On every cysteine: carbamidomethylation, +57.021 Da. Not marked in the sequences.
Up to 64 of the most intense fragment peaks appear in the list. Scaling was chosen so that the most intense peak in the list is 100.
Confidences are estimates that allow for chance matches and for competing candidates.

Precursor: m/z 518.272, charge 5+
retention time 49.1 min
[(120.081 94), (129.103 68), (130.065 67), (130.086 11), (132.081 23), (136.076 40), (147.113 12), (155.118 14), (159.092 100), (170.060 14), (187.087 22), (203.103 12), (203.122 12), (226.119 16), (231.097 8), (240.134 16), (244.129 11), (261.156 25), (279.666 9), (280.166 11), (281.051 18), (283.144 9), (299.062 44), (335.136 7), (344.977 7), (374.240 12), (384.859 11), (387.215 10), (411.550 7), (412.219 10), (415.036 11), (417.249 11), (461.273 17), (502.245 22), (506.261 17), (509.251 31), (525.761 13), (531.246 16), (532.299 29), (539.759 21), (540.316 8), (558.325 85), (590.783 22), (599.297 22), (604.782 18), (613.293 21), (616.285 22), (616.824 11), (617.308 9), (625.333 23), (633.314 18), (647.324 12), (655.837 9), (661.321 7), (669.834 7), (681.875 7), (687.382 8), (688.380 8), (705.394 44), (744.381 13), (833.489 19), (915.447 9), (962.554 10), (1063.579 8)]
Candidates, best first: {"VMRDNKGNYFLWTEKFPSLNK": "90%"}
PTMs: none | Calculated monoisotopic mass: 2586.3053 Da | Intensity explained: 65% | Backbone bonds with an ion: 16 of 20 | Source protein: GRB2-related adapter protein 2 (GRAP2, O75791) | Position in protein: 107-127 | Stretches of unproven order: V1-R3, G7-N8, T13-E14
Peak identities:
[(120.081 94) = Imm-F, (129.103 68) = y1-H2O+, (130.065 67) = ?, (130.086 11) = y1-NH3+, (132.081 23) = ?, (136.076 40) = Imm-Y, (147.113 12) = y1+, (155.118 14) = ?, (159.092 100) = Imm-W, (170.060 14) = ?, (187.087 22) = ?, (203.103 12) = TE-CO internal, (203.122 12) = a2+, (226.119 16) = ?, (231.097 8) = TE internal, (240.134 16) = ?, (244.129 11) = y2-NH3+, (261.156 25) = y2+, (279.666 9) = y5++, (280.166 11) = ?, (281.051 18) = ?, (283.144 9) = ?, (299.062 44) = ?, (335.136 7) = GNY internal, (344.977 7) = ?, (374.240 12) = y3+, (384.859 11) = ?, (387.215 10) = b3+, (411.550 7) = ?, (412.219 10) = PSLN internal, (415.036 11) = ?, (417.249 11) = y7++, (461.273 17) = y4+, (502.245 22) = b4+, (506.261 17) = TEKF internal, (509.251 31) = ?, (525.761 13) = ?, (531.246 16) = b9-NH3++, (532.299 29) = ?, (539.759 21) = b9++, (540.316 8) = y5-H2O+, (558.325 85) = y5+, (590.783 22) = ?, (599.297 22) = ?, (604.782 18) = b10-NH3++, (613.293 21) = b10++, (616.285 22) = b5+, (616.824 11) = y10-NH3++, (617.308 9) = ?, (625.333 23) = y10++, (633.314 18) = ?, (647.324 12) = ?, (655.837 9) = ?, (661.321 7) = b11-NH3++, (669.834 7) = b11++, (681.875 7) = y11++, (687.382 8) = y6-H2O+, (688.380 8) = ?, (705.394 44) = y6+, (744.381 13) = b6+, (833.489 19) = y7+, (915.447 9) = b8+, (962.554 10) = ?, (1063.579 8) = y9+]

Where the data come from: Organism of origin: Homo sapiens. Cleavage enzyme: trypsin. Fragmentation = HCD.